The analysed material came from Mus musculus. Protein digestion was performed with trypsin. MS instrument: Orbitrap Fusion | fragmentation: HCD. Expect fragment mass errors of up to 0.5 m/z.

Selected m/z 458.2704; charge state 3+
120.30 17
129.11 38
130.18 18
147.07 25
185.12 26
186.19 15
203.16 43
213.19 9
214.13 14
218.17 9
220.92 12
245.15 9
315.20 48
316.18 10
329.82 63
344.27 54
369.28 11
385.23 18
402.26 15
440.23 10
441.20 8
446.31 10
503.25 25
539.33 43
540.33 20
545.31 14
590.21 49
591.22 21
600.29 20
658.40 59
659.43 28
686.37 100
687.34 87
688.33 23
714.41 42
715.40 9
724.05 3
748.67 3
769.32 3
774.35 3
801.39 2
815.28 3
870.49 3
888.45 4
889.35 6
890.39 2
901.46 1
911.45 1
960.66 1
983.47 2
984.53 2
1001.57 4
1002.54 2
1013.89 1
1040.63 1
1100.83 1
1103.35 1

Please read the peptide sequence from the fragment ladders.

The neutral mass of the precursor (m/z 458.2704, 3+) is 1371.789 Da.

Stepping through the y ions from the C-terminus, beginning from water plus a proton (19.018):
y1 147.07: +128.05 = K/Q
y2 218.17: +71.10 = A
y3 315.20: +97.03 = P
y4 402.26: +87.06 = S
y5 503.25: +100.99 = T
y6 590.21: +86.96 = S
Taking the last y ion from MH+ leaves 782.59 = an unresolved gap

Stepping through the b ions from the N-terminus, beginning from a proton (1.007):
b2 213.19: +212.18 = a mass that would fit D + P, or L/I + V
b3 369.28: +156.09 = R
b5 539.33: +170.05 = a mass that would fit A + V, or G + L/I
b6 686.37: +147.04 = F
b8 870.49: +184.12 = a mass that would fit A + L/I, or P + S

From b 686.37, y 590.21 and the neutral mass: 97.22 = P

Result: [212.18 Da]R[170.05 Da]FPSTSPA(K/Q), incomplete where a mass is shown.

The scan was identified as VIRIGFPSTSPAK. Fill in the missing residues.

- VI: calculated 212.152, observed 212.18
- IG: calculated 170.106, observed 170.05
Total: 1371.787 Da calculated, 1371.789 Da from the precursor.

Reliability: secure
Ions assigned: y1-H2O = 129.11 | y1 = 147.07 | a2 or b3 2+ = 185.12 | b2 = 213.19 | y2 = 218.17 | y3 = 315.20 | y7 2+ = 344.27 | b3 = 369.28 | y4-NH3 = 385.23 | y4 = 402.26 | y9 2+ = 446.31 | y5 = 503.25 | b5 = 539.33 | b5 13C = 540.33 | y6 = 590.21 | y6 13C = 591.22 | b6 = 686.37 | b8 = 870.49